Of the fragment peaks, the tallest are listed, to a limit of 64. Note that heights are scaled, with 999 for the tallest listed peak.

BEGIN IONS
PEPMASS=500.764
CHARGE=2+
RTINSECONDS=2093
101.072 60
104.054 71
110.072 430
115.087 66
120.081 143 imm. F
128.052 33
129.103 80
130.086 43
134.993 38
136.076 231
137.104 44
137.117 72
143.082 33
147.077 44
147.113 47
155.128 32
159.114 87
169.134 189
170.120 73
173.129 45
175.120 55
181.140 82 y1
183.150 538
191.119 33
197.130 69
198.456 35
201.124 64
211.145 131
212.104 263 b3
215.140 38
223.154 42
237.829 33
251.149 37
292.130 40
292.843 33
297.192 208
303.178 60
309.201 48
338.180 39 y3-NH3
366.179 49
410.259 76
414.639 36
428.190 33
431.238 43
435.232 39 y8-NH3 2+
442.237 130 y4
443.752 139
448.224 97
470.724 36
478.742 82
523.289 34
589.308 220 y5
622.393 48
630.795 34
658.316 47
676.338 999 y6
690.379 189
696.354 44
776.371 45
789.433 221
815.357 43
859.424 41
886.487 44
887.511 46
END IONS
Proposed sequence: GGPISFSSSR(+6) (0.99)
Modifications: a heavy SILAC label on R10; Formula: C36[13C]6H67N13O15; Backbone bonds with an ion: 5 of 9

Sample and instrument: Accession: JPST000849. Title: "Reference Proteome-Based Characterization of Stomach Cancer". Origin (species): Homo sapiens. Recorded for this sample: strain: SNU-16; material: cells; health: stomach cancer; fraction: fraction 6. Proteins were digested with trypsin. Fragment spectra were generated by HCD and measured on Q Exactive.